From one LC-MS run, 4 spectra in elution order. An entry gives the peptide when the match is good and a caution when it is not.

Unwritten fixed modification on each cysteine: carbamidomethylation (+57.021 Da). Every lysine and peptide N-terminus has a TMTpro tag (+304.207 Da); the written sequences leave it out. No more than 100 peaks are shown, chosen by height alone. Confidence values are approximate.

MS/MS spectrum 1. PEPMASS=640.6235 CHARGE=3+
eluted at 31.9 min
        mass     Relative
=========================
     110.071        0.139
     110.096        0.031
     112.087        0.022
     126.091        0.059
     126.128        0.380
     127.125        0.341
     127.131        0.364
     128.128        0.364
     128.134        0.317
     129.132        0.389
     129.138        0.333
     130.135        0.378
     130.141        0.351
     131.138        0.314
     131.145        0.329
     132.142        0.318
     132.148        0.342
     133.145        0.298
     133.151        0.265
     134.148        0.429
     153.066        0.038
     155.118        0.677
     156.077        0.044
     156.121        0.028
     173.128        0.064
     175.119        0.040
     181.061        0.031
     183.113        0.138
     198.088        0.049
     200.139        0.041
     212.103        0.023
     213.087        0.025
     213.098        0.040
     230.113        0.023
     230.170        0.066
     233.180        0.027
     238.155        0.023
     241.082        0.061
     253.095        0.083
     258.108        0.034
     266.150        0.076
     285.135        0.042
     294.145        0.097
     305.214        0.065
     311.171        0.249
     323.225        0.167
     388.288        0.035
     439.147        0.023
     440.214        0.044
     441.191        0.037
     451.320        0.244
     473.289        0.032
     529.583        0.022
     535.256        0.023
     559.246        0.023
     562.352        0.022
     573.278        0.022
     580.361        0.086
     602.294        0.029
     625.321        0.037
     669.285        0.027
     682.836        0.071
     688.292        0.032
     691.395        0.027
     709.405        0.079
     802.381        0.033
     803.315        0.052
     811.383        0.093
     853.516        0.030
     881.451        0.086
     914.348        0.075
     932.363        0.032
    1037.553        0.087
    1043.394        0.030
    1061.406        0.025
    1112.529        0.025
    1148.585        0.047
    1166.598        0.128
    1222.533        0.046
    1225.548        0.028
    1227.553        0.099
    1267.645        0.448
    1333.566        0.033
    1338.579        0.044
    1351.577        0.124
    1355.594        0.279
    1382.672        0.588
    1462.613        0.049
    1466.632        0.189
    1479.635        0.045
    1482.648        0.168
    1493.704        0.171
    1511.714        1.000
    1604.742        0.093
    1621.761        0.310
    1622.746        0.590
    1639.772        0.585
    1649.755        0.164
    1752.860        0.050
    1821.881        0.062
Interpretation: none found

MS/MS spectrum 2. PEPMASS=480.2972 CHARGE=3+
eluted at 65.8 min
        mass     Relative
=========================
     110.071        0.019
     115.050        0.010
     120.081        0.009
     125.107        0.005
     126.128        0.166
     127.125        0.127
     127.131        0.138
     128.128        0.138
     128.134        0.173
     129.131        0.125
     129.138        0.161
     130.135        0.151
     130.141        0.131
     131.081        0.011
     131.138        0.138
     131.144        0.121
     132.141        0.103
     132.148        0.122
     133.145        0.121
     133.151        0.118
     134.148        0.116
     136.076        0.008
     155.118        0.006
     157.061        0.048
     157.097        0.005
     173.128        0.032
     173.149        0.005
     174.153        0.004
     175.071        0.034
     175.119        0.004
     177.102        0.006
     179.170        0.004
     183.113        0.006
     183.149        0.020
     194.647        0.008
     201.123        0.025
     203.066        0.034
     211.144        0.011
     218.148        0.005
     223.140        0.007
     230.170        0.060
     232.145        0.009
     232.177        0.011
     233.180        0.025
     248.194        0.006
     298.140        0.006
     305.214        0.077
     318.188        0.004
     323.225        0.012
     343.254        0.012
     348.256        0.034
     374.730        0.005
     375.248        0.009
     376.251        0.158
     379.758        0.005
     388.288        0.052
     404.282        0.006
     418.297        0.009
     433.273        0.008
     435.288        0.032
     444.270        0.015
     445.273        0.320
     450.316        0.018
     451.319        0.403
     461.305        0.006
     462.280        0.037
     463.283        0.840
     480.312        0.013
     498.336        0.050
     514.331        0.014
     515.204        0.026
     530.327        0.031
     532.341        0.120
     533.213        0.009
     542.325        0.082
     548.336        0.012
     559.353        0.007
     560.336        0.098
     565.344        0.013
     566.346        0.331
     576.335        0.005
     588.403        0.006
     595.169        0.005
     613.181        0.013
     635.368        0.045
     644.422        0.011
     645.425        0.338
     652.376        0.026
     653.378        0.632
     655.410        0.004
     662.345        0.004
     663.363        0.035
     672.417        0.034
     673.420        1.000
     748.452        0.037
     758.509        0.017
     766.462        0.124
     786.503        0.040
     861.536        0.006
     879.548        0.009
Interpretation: ASPLLSDK
ID confidence: 0.99
Next best: none close
Mods: only the fixed ones
Elemental formula: C52[13C]14H113N11[15N]4O19
Calculated monoisotopic mass: 1437.8688 Da
Protein's organism: Rattus norvegicus
Marked peaks:
673.420  b4
463.283  b2
653.378  y3
451.319  y1
645.425  a4
566.346  y2
445.273  b2-H2O
128.134  reporter ion
126.128  reporter ion
129.138  reporter ion
376.251  b1
130.135  reporter ion
131.138  reporter ion
127.131  reporter ion
128.128  reporter ion
130.141  reporter ion
127.125  reporter ion
129.131  reporter ion
766.462  y4
132.148  reporter ion
131.144  reporter ion
133.145  reporter ion
532.341  a3
133.151  reporter ion
134.148  reporter ion
132.141  reporter ion
560.336  b3
542.325  b3-H2O
305.214  intact tag
635.368  y3-H2O
786.503  b5
748.452  y4-H2O
175.071  SD-CO internal
348.256  a1
203.066  SD internal
435.288  a2
173.128  LS-CO internal
201.123  LS internal
183.149  PL-CO internal
758.509  a5
548.336  y2-H2O
211.144  PL internal
879.548  y5
861.536  y5-H2O
183.113  LS-H2O internal
374.730  y4-H2O^2
655.410  b4-H2O
318.188  y3-H2O^2

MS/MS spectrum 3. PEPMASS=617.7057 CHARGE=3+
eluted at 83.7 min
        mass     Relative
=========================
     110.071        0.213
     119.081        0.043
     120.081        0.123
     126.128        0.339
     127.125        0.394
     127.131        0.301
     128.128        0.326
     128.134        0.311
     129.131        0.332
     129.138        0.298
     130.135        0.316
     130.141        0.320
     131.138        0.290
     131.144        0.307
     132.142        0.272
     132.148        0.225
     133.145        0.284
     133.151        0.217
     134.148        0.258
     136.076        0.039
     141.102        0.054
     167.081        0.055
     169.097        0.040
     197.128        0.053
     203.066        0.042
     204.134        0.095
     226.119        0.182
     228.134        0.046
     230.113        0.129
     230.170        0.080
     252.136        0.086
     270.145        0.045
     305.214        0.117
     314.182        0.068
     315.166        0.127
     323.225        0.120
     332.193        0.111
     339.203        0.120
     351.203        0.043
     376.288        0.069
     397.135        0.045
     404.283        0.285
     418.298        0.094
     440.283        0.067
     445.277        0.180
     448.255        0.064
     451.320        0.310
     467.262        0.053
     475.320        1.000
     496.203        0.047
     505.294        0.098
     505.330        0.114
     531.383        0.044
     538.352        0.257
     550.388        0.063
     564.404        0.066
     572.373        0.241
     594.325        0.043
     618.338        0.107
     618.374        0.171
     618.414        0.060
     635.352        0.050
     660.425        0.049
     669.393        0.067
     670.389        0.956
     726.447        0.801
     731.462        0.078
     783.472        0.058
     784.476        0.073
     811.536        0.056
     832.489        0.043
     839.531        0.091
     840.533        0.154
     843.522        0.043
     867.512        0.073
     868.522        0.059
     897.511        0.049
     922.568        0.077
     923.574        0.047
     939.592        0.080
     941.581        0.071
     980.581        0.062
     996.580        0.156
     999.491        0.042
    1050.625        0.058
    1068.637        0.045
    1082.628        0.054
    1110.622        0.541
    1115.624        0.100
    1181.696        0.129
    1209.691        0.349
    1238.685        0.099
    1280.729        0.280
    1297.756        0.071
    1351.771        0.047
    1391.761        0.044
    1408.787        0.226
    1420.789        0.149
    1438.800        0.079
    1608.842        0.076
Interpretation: no confident match

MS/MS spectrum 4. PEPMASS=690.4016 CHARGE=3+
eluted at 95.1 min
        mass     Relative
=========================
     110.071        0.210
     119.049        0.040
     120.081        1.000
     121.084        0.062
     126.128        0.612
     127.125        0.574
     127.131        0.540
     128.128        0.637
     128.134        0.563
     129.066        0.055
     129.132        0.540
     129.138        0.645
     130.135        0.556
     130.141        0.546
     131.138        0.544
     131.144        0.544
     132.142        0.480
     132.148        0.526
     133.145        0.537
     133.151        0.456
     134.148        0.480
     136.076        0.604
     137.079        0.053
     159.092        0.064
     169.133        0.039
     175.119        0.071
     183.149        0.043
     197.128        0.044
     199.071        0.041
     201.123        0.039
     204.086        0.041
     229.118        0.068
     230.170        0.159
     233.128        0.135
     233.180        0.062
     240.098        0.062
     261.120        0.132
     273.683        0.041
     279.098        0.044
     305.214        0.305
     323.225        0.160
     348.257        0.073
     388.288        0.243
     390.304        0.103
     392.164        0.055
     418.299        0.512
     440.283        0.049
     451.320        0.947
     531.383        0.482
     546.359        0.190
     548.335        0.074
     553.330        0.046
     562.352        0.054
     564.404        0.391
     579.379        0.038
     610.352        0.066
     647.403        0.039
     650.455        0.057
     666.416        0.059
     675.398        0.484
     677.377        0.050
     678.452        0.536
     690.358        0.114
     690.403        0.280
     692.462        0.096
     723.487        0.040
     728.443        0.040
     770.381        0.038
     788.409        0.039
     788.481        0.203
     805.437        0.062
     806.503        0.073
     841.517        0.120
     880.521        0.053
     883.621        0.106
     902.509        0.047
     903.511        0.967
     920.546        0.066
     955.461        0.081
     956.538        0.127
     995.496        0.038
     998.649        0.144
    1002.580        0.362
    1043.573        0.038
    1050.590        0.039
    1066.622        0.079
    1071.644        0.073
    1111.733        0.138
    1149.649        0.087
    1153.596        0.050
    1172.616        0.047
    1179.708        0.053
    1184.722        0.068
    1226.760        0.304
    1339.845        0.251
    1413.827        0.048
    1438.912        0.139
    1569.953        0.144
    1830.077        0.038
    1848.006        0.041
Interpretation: LQEIDVFNNQLK
ID confidence: 0.99
Next best: none close
Mods: only the fixed ones
Elemental formula: C81[13C]14H155N19[15N]4O27
Calculated monoisotopic mass: 2068.1814 Da
Protein's organism: Rattus norvegicus
Marked peaks:
120.081  imm F
903.511  b5
451.320  y1
129.138  reporter ion
128.128  reporter ion
126.128  reporter ion
127.125  reporter ion
128.134  reporter ion
130.135  reporter ion
130.141  reporter ion
131.144  reporter ion
131.138  reporter ion
127.131  reporter ion
129.132  reporter ion
133.145  reporter ion
132.148  reporter ion
418.299  b1
675.398  b3
132.142  reporter ion
134.148  reporter ion
133.151  reporter ion
564.404  y2
1002.580  b6
305.214  intact tag
690.403  parent^3
788.481  b4
546.359  b2
390.304  a1
692.462  y3
1149.649  b7
806.503  y4
229.118  ID internal
920.546  y5
121.084  imm F isotope
201.123  ID-CO internal
647.403  a3
1050.590  y6-NH3

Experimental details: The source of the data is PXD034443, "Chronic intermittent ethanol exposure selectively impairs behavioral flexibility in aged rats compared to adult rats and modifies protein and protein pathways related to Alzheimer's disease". organism=Rattus norvegicus. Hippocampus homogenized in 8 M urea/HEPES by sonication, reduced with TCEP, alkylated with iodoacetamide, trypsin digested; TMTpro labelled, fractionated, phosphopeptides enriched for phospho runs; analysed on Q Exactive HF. Experimental condition: material: hippocampus; time: young adult (8 weeks old at start); tmt mix: ethanol gavage and water gavage rats; fraction: 8. Proteins were proteolysed with trypsin. Acquisition was done on Q Exactive HF.